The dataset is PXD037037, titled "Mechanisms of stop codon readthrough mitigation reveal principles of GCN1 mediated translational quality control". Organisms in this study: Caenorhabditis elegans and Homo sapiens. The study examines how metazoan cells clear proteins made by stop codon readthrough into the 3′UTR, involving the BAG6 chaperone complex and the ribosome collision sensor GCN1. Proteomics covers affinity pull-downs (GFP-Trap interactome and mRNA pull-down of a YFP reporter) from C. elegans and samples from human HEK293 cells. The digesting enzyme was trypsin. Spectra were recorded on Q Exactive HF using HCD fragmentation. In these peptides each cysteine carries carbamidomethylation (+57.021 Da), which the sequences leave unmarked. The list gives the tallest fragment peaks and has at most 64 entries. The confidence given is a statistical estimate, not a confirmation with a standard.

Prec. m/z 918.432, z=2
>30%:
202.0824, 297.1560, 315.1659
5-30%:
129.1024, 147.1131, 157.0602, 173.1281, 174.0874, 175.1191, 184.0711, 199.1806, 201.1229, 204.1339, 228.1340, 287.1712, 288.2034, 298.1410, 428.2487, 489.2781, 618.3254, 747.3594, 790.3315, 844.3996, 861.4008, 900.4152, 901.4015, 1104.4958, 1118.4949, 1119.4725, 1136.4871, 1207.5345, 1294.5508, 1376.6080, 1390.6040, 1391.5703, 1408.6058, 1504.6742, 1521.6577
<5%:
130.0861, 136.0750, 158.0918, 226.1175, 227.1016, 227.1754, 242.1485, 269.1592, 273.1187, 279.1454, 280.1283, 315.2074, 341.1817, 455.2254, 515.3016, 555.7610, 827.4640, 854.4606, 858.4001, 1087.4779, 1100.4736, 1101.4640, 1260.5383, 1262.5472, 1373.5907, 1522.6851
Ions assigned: 147.1131 [y1], 204.1339 [y2], 489.2781 [y4], 618.3254 [y5], 747.3594 [y6], 861.4008 [y7], 1136.4871 [y9], 1207.5345 [y10], 1294.5508 [y11], 1408.6058 [y12], 202.0824 [b2], 315.1659 [b3], 428.2487 [b4], 129.1024 [y1-H2O], 130.0861 [y1-NH3], 1118.4949 [y9-H2O], 1119.4725 [y9-NH3], 1390.6040 [y12-H2O], 1391.5703 [y12-NH3], 1504.6742 [y13-NH3], 184.0711 [b2-H2O], 297.1560 [b3-H2O], 298.1410 [b3-NH3], 900.4152 [b8-H2O], 901.4015 [b8-NH3], 174.0874 [a2], 287.1712 [a3], 173.1281 [internal-SL-CO], 199.1806 [internal-LI-CO], 201.1229 [internal-SL], 227.1754 [internal-LI], 228.1340 [internal-IN], 273.1187 [internal-NSA]
Best hit: NSLINSAW(+31.99)GNEEREGK
Posterior probability: 85%
Not ruled out: n/a
Elemental formula: C75H118N24O30
Explained intensity: 75%
Bond coverage: 12 of 15